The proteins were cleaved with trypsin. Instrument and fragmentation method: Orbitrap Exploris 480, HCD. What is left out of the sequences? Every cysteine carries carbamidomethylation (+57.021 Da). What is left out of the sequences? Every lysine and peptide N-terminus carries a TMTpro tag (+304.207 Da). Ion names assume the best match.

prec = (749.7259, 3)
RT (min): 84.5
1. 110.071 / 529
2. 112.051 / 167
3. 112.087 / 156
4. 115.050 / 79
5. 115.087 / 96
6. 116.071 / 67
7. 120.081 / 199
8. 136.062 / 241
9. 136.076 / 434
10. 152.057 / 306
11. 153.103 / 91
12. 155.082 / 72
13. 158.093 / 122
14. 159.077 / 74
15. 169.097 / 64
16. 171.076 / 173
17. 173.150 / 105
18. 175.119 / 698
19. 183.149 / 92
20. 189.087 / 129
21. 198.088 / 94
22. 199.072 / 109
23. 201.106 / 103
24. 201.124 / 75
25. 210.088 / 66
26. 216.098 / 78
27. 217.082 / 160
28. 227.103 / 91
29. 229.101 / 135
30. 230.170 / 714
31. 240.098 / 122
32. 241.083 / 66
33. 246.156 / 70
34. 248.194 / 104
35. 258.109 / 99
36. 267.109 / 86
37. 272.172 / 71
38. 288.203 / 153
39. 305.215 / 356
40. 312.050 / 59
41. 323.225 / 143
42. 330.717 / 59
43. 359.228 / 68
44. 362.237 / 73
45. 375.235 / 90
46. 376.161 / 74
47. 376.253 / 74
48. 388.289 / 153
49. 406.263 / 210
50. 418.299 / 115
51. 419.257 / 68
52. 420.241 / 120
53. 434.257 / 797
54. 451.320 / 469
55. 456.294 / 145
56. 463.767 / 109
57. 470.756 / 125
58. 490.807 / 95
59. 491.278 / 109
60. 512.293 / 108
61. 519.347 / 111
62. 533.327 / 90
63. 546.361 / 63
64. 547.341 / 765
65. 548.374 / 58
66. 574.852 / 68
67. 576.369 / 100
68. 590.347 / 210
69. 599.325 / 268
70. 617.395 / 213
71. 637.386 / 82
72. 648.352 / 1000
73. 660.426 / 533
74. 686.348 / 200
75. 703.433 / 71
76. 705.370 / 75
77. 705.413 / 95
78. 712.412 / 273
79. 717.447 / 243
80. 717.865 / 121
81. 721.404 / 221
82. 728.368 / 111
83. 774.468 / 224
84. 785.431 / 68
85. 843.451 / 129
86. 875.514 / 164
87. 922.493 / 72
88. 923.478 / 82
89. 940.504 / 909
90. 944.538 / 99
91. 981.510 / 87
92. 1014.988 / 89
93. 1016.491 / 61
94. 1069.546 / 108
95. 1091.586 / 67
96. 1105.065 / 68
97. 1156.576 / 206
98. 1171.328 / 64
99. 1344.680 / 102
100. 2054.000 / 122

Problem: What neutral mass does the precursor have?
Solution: It comes to 2246.156 Da, via (m/z − 1.00728) × 3.

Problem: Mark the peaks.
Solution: 175.119 = y1+; 375.235 = y3+; 512.293 = y4+; 599.325 = y5+; 712.412 = y6+; 843.451 = y7+; 940.504 = y8+; 470.756 = y8++; 1069.546 = y9+; 1156.576 = y10+; 434.257 = b1+; 547.341 = b2+; 660.426 = b3+; 717.447 = b4+; 774.468 = b5+; 875.514 = b6+; 1091.586 = b8+; 158.093 = y1-NH3+; 922.493 = y8-H2O+; 923.478 = y8-NH3+; 944.538 = b7-H2O+; 406.263 = a1+; 519.347 = a2+; 198.088 = GGT-H2O internal; 216.098 = GGT internal; 110.071 = imm(H); 112.087 = imm(R-NH3); 305.215 = intact tag

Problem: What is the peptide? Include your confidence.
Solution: EIIGGTSESEPMLSHTVR (confidence 99%)

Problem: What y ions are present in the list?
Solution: y1, y3, y4, y5, y6, y7, y8, y9 and y10.